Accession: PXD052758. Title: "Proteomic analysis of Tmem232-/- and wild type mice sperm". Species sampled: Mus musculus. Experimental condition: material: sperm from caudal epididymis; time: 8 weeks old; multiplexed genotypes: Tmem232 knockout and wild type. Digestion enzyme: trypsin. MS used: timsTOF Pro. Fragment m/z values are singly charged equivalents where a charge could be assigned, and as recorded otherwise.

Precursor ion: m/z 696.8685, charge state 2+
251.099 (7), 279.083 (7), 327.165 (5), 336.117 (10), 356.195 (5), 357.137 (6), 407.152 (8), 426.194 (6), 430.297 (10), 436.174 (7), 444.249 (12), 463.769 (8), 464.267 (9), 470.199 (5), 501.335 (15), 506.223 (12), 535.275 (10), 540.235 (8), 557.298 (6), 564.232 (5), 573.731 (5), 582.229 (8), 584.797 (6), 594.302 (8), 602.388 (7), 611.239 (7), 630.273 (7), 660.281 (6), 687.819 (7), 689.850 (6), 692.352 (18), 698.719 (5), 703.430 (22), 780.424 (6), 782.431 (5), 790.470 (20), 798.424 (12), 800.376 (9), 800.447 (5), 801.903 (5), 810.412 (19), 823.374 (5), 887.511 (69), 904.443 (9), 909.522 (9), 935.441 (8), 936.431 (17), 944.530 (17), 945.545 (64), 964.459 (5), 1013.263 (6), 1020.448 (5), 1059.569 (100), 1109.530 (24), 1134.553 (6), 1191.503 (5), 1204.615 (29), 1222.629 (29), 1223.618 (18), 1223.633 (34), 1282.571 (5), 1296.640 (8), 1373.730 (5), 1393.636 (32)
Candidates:
1. AVYDGPSTTAGLLK (0.99)
Share of listed intensity explained: 47% | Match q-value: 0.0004 | From protein: CUB and zona pellucida-like domain-containing protein 1 (Cuzd1, P70412) | Residues: 213-226 | Measured neutral mass: 1391.722 Da | Stretches of unproven order: A1-V2, L12-K14
Fragment assignments:
1059.57 y11
887.51 y9
1223.63 y12 isotope
1222.63 y12
1204.62 y12-H2O
703.43 y7
790.47 y8
944.53 y10
501.34 y5
506.22 b5
430.30 y4
336.12 YDG internal
464.27 y10-NH3++
463.77 y10-H2O++
602.39 y6
357.14 DGPS internal
1020.45 b11